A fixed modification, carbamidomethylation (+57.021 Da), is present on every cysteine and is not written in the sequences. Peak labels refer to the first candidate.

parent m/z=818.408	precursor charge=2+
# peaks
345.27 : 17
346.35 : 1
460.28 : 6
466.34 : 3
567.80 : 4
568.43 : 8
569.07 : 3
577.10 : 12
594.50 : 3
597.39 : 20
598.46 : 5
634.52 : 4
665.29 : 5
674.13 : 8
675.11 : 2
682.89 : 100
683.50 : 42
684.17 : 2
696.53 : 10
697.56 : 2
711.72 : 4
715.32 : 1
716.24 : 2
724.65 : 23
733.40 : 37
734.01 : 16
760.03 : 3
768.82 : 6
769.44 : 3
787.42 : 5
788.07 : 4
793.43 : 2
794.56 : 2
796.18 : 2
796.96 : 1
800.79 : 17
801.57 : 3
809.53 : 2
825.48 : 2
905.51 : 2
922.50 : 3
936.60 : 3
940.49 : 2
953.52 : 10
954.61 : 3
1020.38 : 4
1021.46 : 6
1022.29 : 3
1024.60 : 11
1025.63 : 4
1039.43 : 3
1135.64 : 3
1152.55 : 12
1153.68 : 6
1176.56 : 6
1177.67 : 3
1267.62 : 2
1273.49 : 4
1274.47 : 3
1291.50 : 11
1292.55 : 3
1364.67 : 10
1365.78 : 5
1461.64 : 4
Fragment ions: 682.89 = y12(2+), 733.40 = y13(2+), 724.65 = y13-H2O(2+), 597.39 = y5, 345.27 = y3, 1152.55 = y10, 577.10 = y10(2+), 1291.50 = b12, 1024.60 = y9, 953.52 = y8, 1364.67 = y12, 696.53 = y6, 674.13 = y12-H2O(2+), 460.28 = y4, 1021.46 = b10-H2O, 1153.68 = y10 iso1, 768.82 = y14(2+), 1176.56 = b11, 665.29 = b7-H2O, 598.46 = y5 iso1, 1365.78 = y12 iso1, 634.52 = y11(2+), 1461.64 = b14, 1025.63 = y9 iso1, 1292.55 = b12 iso1, 1135.64 = y10-NH3, 922.50 = b9-H2O, 1177.67 = b11 iso1, 1039.43 = b10, 466.34 = b5-H2O, 954.61 = y8 iso1, 1022.29 = b10-H2O iso1, 793.43 = b8-H2O, 697.56 = y6 iso1, 825.48 = y7, 940.49 = b9
Call: VATPDQAQEVHDGLR [very high, 99%]
Modified residues: none
Formula: C68H110N22O25
Monoisotopic mass: 1634.8012 Da
Explained intensity: 71%
Backbone bonds with an ion: 13 of 14

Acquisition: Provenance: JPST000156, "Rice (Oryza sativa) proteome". The sample analysed here came from Oryza sativa. Tryptic digests of cultured rice cell proteins, optionally fractionated by SCX or IEF; nanoLC-MS/MS on an LTQ Orbitrap hybrid ion trap-orbitrap. Experimental condition: material: undifferentiated cultured cells; extract: tryptic digest. The digesting enzyme was trypsin. Spectra from LTQ Orbitrap. Fragment masses are of low resolution, good to about 0.5 m/z.